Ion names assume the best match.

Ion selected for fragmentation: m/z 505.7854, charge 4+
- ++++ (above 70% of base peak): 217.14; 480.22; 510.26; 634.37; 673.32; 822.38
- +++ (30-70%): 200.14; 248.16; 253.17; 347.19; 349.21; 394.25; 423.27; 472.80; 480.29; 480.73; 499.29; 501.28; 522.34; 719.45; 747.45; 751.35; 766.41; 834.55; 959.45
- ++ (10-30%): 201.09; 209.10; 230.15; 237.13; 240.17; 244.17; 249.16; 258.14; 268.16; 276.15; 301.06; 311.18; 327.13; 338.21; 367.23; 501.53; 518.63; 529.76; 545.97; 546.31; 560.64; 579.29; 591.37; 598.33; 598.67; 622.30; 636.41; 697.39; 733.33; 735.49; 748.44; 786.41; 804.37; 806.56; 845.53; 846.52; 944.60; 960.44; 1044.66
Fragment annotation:
mz,ion
248.16,y(2)
349.21,y(3)
622.30,y(6)
751.35,y(7)
822.38,y(8)
959.45,y(9)
480.22,y(9)^2+
529.76,y(10)^2+
579.29,y(11)^2+
560.64,y(16)^3+
598.33,y(17)^3+
249.16,b(4)^2+
230.15,y(2)-H2O
733.33,y(7)-H2O
804.37,y(8)-H2O
480.29,b(4)-NH3
634.37,b(6)-NH3
747.45,b(7)-NH3
845.53,b(8)-H2O
846.52,b(8)-NH3
423.27,b(8)-H2O^2+
944.60,b(9)-H2O
472.80,b(9)-H2O^2+
1044.66,b(10)-NH3
522.34,b(10)-H2O^2+
591.37,b(11)-NH3^2+
200.14,a(2)
501.28,prec-H2O^4+
501.53,prec-NH3^4+
311.18,int. RPG
367.23,int. PGLV
598.67,y(17)^3+ 13C
Top candidate: QVLRPGLVVVHAEDGTTTK 0.99
Modified residues: none; Chemical formula: C88H150N26O28; Calculated mass: 2019.1113 Da; Precursor error: +0.6 ppm; Explained intensity: 55%; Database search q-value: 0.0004; Neutral mass: 2019.112 Da; Peptide ends: one end was not made by the enzyme

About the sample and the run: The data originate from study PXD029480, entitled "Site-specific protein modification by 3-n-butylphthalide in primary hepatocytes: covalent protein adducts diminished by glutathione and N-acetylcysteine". Sampled organism(s): Rattus norvegicus. Proteolytic enzyme: trypsin. Acquired on Q Exactive HF-X.